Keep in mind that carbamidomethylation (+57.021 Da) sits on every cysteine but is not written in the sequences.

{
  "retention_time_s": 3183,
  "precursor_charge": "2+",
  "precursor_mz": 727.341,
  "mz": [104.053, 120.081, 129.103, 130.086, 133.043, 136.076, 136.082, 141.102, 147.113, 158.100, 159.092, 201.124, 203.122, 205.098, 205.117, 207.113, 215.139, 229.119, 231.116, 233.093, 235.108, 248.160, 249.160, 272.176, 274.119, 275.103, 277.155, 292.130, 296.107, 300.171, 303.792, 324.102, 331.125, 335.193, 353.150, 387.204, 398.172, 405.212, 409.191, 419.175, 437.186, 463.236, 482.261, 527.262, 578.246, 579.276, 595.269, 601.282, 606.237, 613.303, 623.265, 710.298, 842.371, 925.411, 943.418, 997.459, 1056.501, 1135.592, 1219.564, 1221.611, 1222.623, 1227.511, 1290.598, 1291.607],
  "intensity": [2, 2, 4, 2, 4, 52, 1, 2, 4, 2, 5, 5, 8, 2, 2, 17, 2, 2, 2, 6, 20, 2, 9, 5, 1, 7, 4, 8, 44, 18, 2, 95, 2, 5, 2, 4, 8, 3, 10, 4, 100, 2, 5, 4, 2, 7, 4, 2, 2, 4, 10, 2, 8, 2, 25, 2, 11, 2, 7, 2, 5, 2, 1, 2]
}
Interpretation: YAYLTNDMFSTK (very high, 99%)
Calculated monoisotopic mass: 1452.6595 Da
Explained intensity: 32%
Source protein: procollagen-proline 4-dioxygenase (LOC116299395, A0A6P8IE07)
Residues the ladder does not order: N6-D7
Fragment assignments:
- imm M, 104.053
- imm F, 120.081
- y1-H2O, 129.103
- y1-NH3, 130.086
- imm Y, 136.076
- y1, 147.113
- a2, 207.113
- b2, 235.108
- y2, 248.160
- internal TND, 331.125
- y3, 335.193
- b3, 398.172
- y4, 482.261
- y10-H2O²⁺, 601.282
- y5, 613.303
- y7, 842.371
- y8-H2O, 925.411
- y8, 943.418
- y9, 1056.501
- y10, 1219.564
- y11, 1290.598
- y11 iso1, 1291.607

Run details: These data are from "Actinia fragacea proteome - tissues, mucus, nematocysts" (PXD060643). Sample origin: Actinia fragacea. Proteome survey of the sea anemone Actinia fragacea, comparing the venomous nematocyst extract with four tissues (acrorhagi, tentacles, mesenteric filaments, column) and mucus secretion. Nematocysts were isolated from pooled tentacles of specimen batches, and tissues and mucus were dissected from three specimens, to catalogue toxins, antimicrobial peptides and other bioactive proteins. Conditions of this sample: extract: SDT buffer protein extract, trypsin digest. Enzyme: trypsin. Data were collected with HCD fragmentation on Q Exactive HF.